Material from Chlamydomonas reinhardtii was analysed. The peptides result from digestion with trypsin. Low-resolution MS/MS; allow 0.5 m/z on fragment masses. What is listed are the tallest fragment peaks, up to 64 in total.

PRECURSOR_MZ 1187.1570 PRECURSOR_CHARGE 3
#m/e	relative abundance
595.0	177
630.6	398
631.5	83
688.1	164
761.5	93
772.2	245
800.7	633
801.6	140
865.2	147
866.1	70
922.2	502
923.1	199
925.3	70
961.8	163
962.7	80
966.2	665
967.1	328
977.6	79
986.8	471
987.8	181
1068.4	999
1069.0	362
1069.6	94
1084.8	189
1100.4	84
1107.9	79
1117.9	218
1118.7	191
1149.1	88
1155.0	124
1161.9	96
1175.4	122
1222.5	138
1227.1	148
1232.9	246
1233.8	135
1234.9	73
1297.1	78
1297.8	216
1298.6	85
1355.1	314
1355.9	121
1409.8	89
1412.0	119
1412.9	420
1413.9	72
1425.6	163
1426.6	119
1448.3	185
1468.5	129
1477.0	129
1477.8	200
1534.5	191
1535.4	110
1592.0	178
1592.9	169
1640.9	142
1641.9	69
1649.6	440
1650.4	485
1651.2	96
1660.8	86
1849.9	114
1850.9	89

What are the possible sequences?
VYDDDEDDEDDVYENEGPADAGVDRPTSSLTR, very high

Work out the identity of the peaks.
595.0 y11^2, 630.6 y12^2, 688.1 y13^2, 761.5 y7, 772.2 y15^2, 800.7 y16^2, 865.2 y17^2 or y24^3, 922.2 y18^2, 977.6 y19-H2O^2, 986.8 y19^2, 1068.4 y20^2, 1117.9 y21^2, 1175.4 y22^2, 1232.9 y23^2, 1297.1 y24^2, 1355.1 y25^2, 1412.0 y26^2, 1425.6 b12, 1426.6 b12 13C, 1477.0 y27^2, 1534.5 y28^2, 1592.0 y29^2, 1649.6 y30^2

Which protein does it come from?
Uncharacterized protein (CHLRE_07g350950v5, A0A2K3DLC4), residues 59 to 90.

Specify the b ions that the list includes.
b12.

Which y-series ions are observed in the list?
y7, y11, y12, y13, y15, y16, y18, y19, y20, y21, y22, y23, y24, y25, y26, y27, y28, y29 and y30.

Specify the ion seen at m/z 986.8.
The ion y19^2 gives the peak at m/z 986.8; it corresponds to the last 19 residues (ENEGPADAGVDRPTSSLTR), charge 2+.